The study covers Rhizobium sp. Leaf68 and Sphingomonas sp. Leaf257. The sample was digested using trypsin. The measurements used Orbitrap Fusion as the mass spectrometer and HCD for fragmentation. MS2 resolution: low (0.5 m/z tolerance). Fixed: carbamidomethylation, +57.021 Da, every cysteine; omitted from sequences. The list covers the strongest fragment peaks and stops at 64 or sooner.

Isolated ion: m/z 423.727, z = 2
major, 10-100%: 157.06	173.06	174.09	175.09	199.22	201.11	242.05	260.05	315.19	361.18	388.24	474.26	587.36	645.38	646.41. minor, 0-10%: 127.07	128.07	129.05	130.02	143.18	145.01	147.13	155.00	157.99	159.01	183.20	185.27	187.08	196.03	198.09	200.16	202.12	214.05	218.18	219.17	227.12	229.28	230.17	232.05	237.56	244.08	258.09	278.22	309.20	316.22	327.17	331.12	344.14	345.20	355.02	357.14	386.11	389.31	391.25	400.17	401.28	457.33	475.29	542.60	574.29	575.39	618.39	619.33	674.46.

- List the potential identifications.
  - DGSLIWR - confident

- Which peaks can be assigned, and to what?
  145.01 (a2); 155.00 (b2-H2O); 157.06 (y1-H2O); 159.01 (imm W); 173.06 (b2); 175.09 (y1); 232.05 (a3); 242.05 (b3-H2O); 260.05 (b3); 344.14 (y2-NH3); 361.18 (y2); 474.26 (y3); 475.29 (y3 13C); 587.36 (y4); 674.46 (y5)

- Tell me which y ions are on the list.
  y1, y2, y3, y4 and y5.

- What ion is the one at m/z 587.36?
  At m/z 587.36: y4, corresponding to the last 4 residues (LIWR), charge 1+.

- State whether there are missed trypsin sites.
  Missed sites: 0.